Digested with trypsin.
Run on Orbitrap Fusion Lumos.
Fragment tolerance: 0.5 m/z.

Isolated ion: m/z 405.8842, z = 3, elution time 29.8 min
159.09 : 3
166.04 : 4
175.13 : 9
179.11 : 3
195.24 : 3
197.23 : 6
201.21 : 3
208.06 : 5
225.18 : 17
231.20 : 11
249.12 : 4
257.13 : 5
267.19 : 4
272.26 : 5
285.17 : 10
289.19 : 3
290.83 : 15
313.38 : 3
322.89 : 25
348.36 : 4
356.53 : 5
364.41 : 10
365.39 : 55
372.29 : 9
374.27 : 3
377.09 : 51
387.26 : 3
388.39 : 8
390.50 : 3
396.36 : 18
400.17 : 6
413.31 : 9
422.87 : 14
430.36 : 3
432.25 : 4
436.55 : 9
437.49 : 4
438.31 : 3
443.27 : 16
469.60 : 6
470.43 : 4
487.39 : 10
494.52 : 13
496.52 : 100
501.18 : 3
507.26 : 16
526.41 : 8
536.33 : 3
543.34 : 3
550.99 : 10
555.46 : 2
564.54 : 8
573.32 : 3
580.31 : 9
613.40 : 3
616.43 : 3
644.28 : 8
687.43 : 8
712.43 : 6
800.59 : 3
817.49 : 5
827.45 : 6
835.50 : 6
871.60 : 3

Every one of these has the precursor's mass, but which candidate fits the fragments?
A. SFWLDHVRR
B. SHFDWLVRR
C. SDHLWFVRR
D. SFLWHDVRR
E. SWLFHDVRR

It's B: SHFDWLVRR.

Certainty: 99%
Interpreted peaks: y1 (175.13); y3 (430.36); y4 (543.34); y4++ (272.26); y5++ (365.39); y6++ (422.87); y7++ (496.52); y8+++ (377.09); b2 (225.18); b3 (372.29); b7++ (443.27); y3-NH3 (413.31); a2 (197.23); b4 or y7-H2O++ (487.39); imm(W) (159.09)